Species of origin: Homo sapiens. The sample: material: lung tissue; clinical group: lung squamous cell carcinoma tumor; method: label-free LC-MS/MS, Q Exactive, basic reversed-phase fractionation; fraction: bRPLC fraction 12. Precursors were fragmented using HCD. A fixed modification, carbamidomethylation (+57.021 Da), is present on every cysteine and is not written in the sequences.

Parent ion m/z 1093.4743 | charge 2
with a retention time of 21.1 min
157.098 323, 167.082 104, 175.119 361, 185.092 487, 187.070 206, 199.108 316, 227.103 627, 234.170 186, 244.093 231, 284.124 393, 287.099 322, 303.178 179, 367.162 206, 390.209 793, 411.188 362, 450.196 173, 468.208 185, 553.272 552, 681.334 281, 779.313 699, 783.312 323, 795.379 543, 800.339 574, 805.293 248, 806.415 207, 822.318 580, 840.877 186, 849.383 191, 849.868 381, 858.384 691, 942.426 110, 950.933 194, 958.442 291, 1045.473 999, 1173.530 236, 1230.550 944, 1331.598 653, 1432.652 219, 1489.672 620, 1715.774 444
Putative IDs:
1) [Carbamyl]-GGEPSPEGTTGQSYNQYSQR | very strong
Formula: C89H132N28O37
Theoretical neutral mass: 2184.9308 Da
Precursor error: +1.5 ppm
Cleavages seen: 15 of 19
Source protein: Fibronectin (FN1, P02751)
Location: 2428-2447
Species: Homo sapiens
Observed mass: 2184.934 Da
Residues the ladder does not order: G1-E3, P4-S5, P6-E7
Interpreted peaks:
y1	175.119
y2	303.178
y3	390.209
y4	553.272
y5	681.334
y6	795.379
y7	958.442
y8	1045.473
y9	1173.530
y10	1230.550
y11	1331.598
y12	1432.652
y13	1489.672
y15	1715.774
y15^2	858.384
b3	287.099
y15-H2O^2	849.383
y15-NH3^2	849.868
int. PS-CO	157.098
int. PS-H2O	167.082
int. PS	185.092
int. GE	187.070
int. EP-CO	199.108
int. EP	227.103
int. GEP	284.124
int. EPSP	411.188
int. PSPEG	468.208